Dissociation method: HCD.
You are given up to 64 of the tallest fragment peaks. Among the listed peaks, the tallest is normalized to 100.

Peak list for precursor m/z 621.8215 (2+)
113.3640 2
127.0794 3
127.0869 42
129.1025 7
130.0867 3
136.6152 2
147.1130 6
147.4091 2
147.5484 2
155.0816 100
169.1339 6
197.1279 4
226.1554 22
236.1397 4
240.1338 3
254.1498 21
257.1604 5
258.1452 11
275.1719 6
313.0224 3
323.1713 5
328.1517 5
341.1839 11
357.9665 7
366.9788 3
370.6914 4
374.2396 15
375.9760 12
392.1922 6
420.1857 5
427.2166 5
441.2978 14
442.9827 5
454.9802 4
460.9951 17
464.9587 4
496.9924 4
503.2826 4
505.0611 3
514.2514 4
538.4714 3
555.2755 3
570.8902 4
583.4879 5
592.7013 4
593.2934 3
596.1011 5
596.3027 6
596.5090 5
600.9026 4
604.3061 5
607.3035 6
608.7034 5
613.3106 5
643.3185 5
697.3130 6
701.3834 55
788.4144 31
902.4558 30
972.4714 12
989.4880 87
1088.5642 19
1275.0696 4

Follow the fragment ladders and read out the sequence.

The precursor appears at m/z 621.8215 with charge 2+; its neutral mass is 1241.628 Da.

y ladder, starting at 19.018 for water plus a proton, read from the C-terminus:
y1 147.1130: +128.0952 = K
y2 275.1719: +128.0589 = Q
y3 374.2396: +99.0677 = V
y4 503.2826: +129.0430 = E
y6 701.3834: +198.1008 = a gap that fits P + T (order open)
y7 788.4144: +87.0310 = S
y8 902.4558: +114.0414 = N
y9 989.4880: +87.0322 = S
y10 1088.5642: +99.0762 = V
Gap between the last y ion and the whole peptide (MH+): 154.07 = a gap that fits G + P (order open)

Series: b; read from: N-terminus; start: a proton (1.007):
b2 155.0816: +154.0743 = a gap that fits G + P (order open)
b3 254.1498: +99.0682 = V
b4 341.1839: +87.0341 = S

The steps fix <154.0743>VSNS<198.1008>EVQK, where a mass stands for residues that they leave open.

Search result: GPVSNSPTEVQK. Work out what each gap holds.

154.0743 Da is GP, whose residues add up to 154.074.
198.1008 Da is PT, whose residues add up to 198.100.
The peptide's calculated mass is 1241.625 Da.

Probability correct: 0.99
Marked peaks:
155.0816	b2
989.4880	y9
701.3834	y6
127.0869	a2
788.4144	y7
902.4558	y8
226.1554	a3
254.1498	b3
1088.5642	y10
374.2396	y3
972.4714	y9-NH3
258.1452	y2-NH3
341.1839	b4
129.1025	y1-H2O
169.1339	internal-PV-CO
147.1130	y1
275.1719	y2
613.3106	parent-NH3^2
323.1713	b4-H2O
427.2166	internal-PTEV
328.1517	internal-PTE
257.1604	y2-H2O
503.2826	y4
197.1279	internal-PV
236.1397	b3-H2O
555.2755	internal-PTEVQ
130.0867	y1-NH3